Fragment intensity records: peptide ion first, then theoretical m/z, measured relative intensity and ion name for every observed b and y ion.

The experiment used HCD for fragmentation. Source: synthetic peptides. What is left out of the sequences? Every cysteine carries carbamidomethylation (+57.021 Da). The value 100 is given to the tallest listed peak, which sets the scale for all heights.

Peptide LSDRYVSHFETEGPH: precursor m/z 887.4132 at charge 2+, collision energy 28
156.077=59 [y1]|253.130=83 [y2]
310.151=100 [y3]|439.194=35 [y4]
472.251=17 [b4]|540.241=47 [y5]
668.320=25 [b11^2]|669.284=40 [y6]
729.842=48 [y12^2]|734.383=29 [b6]
761.352=57 [b13^2]|809.878=38 [b14^2]
816.352=29 [y7]|958.474=44 [b8]
1040.443=37 [y9]|1105.542=26 [b9]
1234.585=38 [b10]|1464.675=58 [b12]
1521.697=49 [b13]

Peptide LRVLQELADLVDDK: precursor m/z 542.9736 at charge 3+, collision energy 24
147.113=1 [y1]|262.140=10 [y2]
270.192=2 [b2]|295.163=3 [y5^2]
305.705=13 [b5^2]|352.677=1 [y6^2]
369.261=2 [b3]|370.227=31 [b6^2]
377.167=14 [y3]|388.195=6 [y7^2]
426.769=22 [b7^2]|444.737=5 [y8^2]
462.287=9 [b8^2]|476.235=28 [y4]
482.345=13 [b4]|519.801=10 [b9^2]
573.288=1 [y10^2]|576.343=2 [b10^2]
589.319=21 [y5]|610.404=17 [b5]
704.346=71 [y6]|739.446=89 [b6]
775.383=100 [y7]|852.530=19 [b7]
888.467=16 [y8]|923.567=4 [b8]
1017.510=11 [y9]|1038.594=11 [b9]
1151.678=1 [b10]

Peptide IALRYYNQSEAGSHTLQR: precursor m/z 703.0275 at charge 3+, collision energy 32
175.119=26 [y1]|185.128=21 [b2]
303.178=11 [y2]|327.688=31 [y5^2]
371.204=17 [y6^2]|399.714=30 [y7^2]
416.262=18 [y3]|435.233=50 [y8^2]
447.745=12 [b7^2]|454.314=12 [b4]
499.754=9 [y9^2]|511.775=20 [b8^2]
517.309=49 [y4]|543.270=18 [y10^2]
555.291=14 [b9^2]|607.300=4 [y11^2]
617.377=8 [b5]|619.812=7 [b10^2]
654.368=39 [y5]|664.321=3 [y12^2]
741.400=28 [y6]|745.853=1 [y13^2]
780.440=29 [b6]|795.887=7 [b14^2]
798.422=100 [y7]|827.384=3 [y14^2]
846.410=7 [b15^2]|869.459=84 [y8]
894.483=50 [b7]|902.952=3 [b16^2]
905.435=4 [y15^2]|961.977=13 [y16^2]
966.982=6 [b17^2]|997.496=18 [y17^2]
998.501=49 [y9]|1022.542=23 [b8]
1085.533=28 [y10]|1109.574=11 [b9]
1238.616=20 [b10]|1309.654=8 [b11]
1366.675=6 [b12]|1453.707=6 [b13]

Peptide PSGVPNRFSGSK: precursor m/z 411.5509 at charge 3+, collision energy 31
147.113=18 [y1]|185.092=9 [b2]
234.145=6 [y2]|242.114=11 [b3]
291.166=5 [y3]|341.182=6 [b4]
378.198=5 [y4]|398.209=1 [y7^2]
438.235=13 [b5]|446.735=100 [y8^2]
496.270=5 [y9^2]|524.780=13 [y10^2]
525.267=11 [y5]|552.278=1 [b6]
568.296=49 [y11^2]|681.368=2 [y6]
795.411=5 [y7]|892.464=65 [y8]

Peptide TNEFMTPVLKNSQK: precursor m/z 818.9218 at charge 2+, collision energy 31
147.113=10 [y1]|216.098=37 [b2]
275.171=2 [y2]|345.140=57 [b3]
362.203=6 [y3]|457.277=5 [y8^2]
476.246=13 [y4]|492.209=22 [b4]
507.801=4 [y9^2]|573.321=2 [y10^2]
604.341=15 [y5]|623.249=8 [b5]
646.855=7 [y11^2]|711.376=14 [y12^2]
717.425=15 [y6]|724.297=6 [b6]
768.398=7 [y13^2]|816.494=2 [y7]
913.547=100 [y8]|1014.594=50 [y9]
1033.502=5 [b9]|1145.635=33 [y10]
1275.640=5 [b11]|1292.703=17 [y11]
1421.746=5 [y12]|1490.731=2 [b13]

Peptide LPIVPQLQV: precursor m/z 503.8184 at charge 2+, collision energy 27
118.086=18 [y1]|211.144=8 [b2]
246.145=16 [y2]|324.228=16 [b3]
359.229=6 [y3]|423.297=36 [b4]
520.349=3 [b5]|584.340=21 [y5]
648.408=100 [b6]|761.492=51 [b7]
889.551=23 [b8]

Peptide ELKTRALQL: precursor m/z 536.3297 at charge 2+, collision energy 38
132.102=20 [y1]|243.134=41 [b2]
260.160=10 [y2]|350.211=6 [b6^2]
371.229=2 [b3]|406.753=24 [b7^2]
415.266=16 [y7^2]|470.782=10 [b8^2]
471.808=3 [y8^2]|600.383=19 [y5]
628.378=6 [b5]|699.415=19 [b6]
701.430=100 [y6]|812.499=39 [b7]
829.525=97 [y7]|940.557=9 [b8]
942.609=6 [y8]

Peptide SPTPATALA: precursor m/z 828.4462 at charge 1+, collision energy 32
185.092=18 [b2]|203.139=13 [y2]
286.140=25 [b3]|375.224=7 [y4]
383.193=8 [b4]|543.314=100 [y6]
555.277=20 [b6]|626.314=37 [b7]
644.361=6 [y7]|739.398=19 [b8]

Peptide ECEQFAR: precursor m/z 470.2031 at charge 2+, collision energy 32
175.119=34 [y1]|246.156=51 [y2]
290.081=11 [b2]|393.224=77 [y3]
405.682=6 [y6^2]|521.283=64 [y4]
650.326=100 [y5]|810.356=9 [y6]